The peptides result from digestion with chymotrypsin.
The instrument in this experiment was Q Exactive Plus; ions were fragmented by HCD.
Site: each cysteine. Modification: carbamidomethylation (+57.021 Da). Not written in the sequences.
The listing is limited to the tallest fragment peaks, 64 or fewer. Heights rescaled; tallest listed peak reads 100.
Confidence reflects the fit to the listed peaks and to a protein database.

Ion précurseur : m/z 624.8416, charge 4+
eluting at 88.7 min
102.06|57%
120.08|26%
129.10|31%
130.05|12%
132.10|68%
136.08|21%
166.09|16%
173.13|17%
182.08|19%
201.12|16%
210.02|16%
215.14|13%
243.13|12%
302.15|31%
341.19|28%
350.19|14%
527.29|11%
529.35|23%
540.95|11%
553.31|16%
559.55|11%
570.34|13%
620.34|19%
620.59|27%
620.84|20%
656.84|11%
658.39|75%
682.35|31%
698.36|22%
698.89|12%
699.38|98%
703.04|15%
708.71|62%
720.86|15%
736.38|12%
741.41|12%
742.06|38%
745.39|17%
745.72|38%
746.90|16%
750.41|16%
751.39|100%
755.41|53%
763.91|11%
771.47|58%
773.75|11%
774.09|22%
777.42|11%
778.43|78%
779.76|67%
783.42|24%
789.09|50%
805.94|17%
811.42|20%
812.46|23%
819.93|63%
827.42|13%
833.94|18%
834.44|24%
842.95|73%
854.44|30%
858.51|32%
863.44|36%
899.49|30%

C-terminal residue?
It is leucine or isoleucine (L/I).

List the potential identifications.
QARTIEIEGLRGANESLERQIL (prob. 0.99)

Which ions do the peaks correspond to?
132.10 (y1 +L); 529.35 (y4 +RQI); 658.39 (y5 +E); 771.47 (y6 +L); 858.51 (y7 +S); 778.43 (y14++); 842.95 (y15++ +E); 899.49 (y16++ +I); 570.34 (b5); 699.38 (b6 +E); 350.19 (b6++); 812.46 (b7 +I); 755.41 (b14++); 819.93 (b15++ +E); 863.44 (b16++ +S); 708.71 (b19+++ +LER); 751.39 (b20+++ +Q); 789.09 (b21+++ +I); 741.41 (y13-NH3++); 833.94 (y15-H2O++); 834.44 (y15-NH3++); 553.31 (b5-NH3); 682.35 (b6-NH3); 341.19 (b6-H2O++); 746.90 (b14-NH3++); 811.42 (b15-NH3++); 854.44 (b16-H2O++); 620.34 (p-H2O++++); 620.59 (p-NH3++++); 173.13 (int SL-CO); 201.12 (int SL); 215.14 (int TI); 243.13 (int IE); 527.29 (int LERQ); 102.06 (imm(E)); 620.84 (p-NH3++++ isotope)

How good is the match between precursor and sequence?
The mass error is -3.3 ppm, as the calculated m/z is 624.8437.